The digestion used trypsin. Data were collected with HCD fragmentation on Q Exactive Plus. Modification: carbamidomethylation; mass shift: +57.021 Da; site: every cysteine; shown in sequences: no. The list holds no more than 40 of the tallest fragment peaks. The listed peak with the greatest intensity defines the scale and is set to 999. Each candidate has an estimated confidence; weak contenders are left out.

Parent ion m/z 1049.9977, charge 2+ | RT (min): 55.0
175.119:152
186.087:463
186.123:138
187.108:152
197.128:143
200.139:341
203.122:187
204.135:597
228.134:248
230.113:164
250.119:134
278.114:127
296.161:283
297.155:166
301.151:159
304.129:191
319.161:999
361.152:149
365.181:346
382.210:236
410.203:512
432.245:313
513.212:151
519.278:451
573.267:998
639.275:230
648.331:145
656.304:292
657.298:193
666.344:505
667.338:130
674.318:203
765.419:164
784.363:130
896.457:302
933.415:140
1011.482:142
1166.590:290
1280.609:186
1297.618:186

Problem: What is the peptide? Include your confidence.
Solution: [-17.0265]-QLANYTQMGGGVMVFSLDGK, very strong

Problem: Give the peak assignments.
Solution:
  186.087 int(AN)
  186.123 y2-H2O
  187.108 y2-NH3
  197.128 a2
  204.135 y2
  230.113 int(TQ)
  250.119 int(NY-CO)
  278.114 int(NY)
  296.161 b3
  301.151 y3-H2O
  319.161 y3
  361.152 int(TQM)
  382.210 a4
  410.203 b4
  432.245 y4
  519.278 y5
  573.267 b5
  648.331 y6-H2O
  656.304 b6-H2O
  666.344 y6
  674.318 b6
  765.419 y7
  784.363 b7-H2O
  896.457 y8
  933.415 b8
  1166.590 y12
  1280.609 y13-NH3
  1297.618 y13

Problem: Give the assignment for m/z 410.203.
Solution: The peak at m/z 410.203 is the ion b4, which here means the first 4 residues (QLAN), charge 1+.

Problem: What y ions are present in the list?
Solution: y2, y3, y4, y5, y6, y7, y8, y12 and y13.

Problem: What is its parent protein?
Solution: PQQ-dependent dehydrogenase, methanol/ethanol family (F7D13_08115, A0ABX6EHT5, Methylocystis rosea), residues 591 to 610; it is shared, with other genes numbering 1.

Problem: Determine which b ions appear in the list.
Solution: b3, b4, b5, b6 and b8.